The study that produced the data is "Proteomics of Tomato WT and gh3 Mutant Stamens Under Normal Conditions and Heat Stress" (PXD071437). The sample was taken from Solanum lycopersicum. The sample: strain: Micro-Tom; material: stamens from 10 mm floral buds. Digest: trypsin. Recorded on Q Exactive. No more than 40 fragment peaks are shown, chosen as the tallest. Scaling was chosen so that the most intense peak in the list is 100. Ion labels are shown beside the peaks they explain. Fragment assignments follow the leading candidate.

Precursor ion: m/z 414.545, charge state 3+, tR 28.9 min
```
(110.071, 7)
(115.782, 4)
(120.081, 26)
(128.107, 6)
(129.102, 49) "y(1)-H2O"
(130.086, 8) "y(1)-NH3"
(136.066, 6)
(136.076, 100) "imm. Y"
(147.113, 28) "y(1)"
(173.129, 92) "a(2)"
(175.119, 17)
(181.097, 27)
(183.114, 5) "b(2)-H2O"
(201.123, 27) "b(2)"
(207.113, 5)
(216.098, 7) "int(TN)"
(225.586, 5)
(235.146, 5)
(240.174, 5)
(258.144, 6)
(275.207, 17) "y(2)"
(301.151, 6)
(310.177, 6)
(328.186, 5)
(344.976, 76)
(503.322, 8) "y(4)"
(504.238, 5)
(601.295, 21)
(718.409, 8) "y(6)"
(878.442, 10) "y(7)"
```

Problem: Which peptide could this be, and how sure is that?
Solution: TVYC(cam)TNIDKK (prob. 0.99)

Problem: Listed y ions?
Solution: y1, y2, y4, y6 and y7.

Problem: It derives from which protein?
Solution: RRM domain-containing protein (LOC101266229, A0A3Q7GW83), residues 290 to 299; number of other genes with the same peptide: 2.

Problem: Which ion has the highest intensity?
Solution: The peak at m/z 136.076 comes from imm. Y, that is, the immonium ion of tyrosine.